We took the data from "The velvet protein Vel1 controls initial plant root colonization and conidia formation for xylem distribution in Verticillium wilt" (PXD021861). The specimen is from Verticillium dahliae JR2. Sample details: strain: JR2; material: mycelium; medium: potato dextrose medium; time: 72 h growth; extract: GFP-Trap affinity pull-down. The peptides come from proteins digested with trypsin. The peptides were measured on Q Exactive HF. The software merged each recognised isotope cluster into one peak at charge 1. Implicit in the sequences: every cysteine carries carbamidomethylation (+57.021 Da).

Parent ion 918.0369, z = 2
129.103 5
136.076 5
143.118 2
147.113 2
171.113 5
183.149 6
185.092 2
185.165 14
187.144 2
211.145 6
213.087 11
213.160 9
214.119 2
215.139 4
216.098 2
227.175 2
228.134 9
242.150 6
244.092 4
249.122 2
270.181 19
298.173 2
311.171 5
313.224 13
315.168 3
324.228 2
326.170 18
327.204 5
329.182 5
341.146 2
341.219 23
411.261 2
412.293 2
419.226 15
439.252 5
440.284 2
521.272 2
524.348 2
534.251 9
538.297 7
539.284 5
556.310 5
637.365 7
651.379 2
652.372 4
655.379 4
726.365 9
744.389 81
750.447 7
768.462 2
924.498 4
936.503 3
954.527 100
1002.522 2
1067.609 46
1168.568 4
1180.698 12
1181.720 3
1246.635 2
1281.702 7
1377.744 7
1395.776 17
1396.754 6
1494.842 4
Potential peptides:
- VIGAVNTIIPIPLDGSQK [secure, 99%]
Elemental formula: C83H143N21O25 | Calculated monoisotopic mass: 1834.0564 Da | Error: +1.6 ppm | Intensity explained: 81% | Cleavages seen: 11 of 17 | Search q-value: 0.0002 | Measured neutral mass: 1834.059 Da | Stretches of unproven order: V1-I2, N6-T7, P10-I11, P12-L13, G15-Q17
What each peak is:
y9 954.527
y7 744.389
y10 1067.609
b4 341.219
b3 270.181
int PLD 326.170
y13 1395.776
y4 419.226
a2 185.165
a4 313.224
y11 1180.698
b2 213.160
y5 534.251
int GAV 228.134
b7-18 637.365
b8-18 750.447
int IP-28 183.149
int IGA 242.150
int IP 211.145
y1-18 129.103
int IG 171.113
int NTI 329.182
int NTI-18 311.171
int IPLD 439.252
int TI 215.139
y14 1494.842
b7 655.379
int VNT 315.168
int NT 216.098
b8 768.462
int IIP 324.228
int TI-28 187.144
b5 440.284
int IG-28 143.118
int VN 214.119
int II 227.175
y1 147.113
a5 412.293